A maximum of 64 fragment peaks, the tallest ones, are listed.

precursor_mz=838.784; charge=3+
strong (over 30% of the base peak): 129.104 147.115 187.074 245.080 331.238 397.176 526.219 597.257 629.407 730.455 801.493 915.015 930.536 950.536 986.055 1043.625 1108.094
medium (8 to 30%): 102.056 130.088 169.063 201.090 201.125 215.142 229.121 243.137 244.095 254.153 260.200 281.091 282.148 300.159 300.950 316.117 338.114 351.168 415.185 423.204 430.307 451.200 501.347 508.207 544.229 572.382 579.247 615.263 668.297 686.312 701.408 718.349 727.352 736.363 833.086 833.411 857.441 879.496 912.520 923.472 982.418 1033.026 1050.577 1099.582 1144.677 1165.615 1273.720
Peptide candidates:
  EGLDEAAANELKETLEATGAAVALK	0.99
Mods: none
Monoisotopic mass: 2513.2861 Da
Backbone bonds with an ion: 21 of 24
Organism: Leuconostoc gelidum
Residues the ladder does not order: E1-G2, N9-L11
Identified fragments:
y1 147.115
y2 260.200
y3 331.238
y4 430.307
y5 501.347
y6 572.382
y7 629.407
y8 730.455
y9 801.493
y10 930.536
y11 1043.625
y12 1144.677
y13 1273.720
y14(2+) 701.408
y17(2+) 879.496
y18(2+) 915.015
y19(2+) 950.536
y20(2+) 986.055
y21(2+) 1050.577
y22(2+) 1108.094
b2 187.074
b3 300.159
b4 415.185
b5 544.229
b7 686.312
b14(2+) 736.363
y1-18 129.104
y1-17 130.088
y10-18 912.520
y22-17(2+) 1099.582
b2-18 169.063
b3-18 282.148
b4-18 397.176
b5-18 526.219
b6-18 597.257
b7-18 668.297
b10-18 982.418
b14-18(2+) 727.352
a1 102.056
internal EA 201.090
internal LD-28 201.125
internal TL 215.142
internal LD 229.121
internal EL 243.137
internal NE 244.095
internal DE 245.080
internal DEA 316.117

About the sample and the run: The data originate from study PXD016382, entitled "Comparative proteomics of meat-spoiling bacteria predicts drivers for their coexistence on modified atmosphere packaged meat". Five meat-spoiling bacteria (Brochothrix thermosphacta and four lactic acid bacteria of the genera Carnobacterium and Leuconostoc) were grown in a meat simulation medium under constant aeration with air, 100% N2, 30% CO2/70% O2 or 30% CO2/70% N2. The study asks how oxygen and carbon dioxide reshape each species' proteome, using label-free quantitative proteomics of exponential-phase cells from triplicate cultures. Sample conditions: material: bacterial cells; medium: meat simulation medium; time: exponential growth phase. The peptides result from digestion with trypsin. Mass spectrometer Q Exactive HF-X, fragmentation HCD.